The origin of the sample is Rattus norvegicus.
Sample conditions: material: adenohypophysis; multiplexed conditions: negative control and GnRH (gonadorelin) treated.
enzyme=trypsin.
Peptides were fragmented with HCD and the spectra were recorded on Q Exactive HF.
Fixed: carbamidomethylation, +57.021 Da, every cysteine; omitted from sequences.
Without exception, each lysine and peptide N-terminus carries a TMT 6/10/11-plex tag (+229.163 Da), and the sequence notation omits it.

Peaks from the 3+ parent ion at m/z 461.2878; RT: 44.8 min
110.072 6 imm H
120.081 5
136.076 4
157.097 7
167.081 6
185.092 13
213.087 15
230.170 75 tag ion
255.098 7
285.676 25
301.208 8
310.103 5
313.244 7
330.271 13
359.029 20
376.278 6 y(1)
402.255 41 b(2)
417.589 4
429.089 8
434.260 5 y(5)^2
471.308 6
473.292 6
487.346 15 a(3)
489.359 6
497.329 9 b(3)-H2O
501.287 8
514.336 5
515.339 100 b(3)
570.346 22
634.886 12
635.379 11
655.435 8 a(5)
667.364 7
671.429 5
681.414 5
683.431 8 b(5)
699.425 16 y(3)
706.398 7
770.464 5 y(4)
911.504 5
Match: TALPAWHK
Confidence in the match: 0.80
Lower-ranked matches: something else - 0.20
Measured neutral mass: 1380.842 Da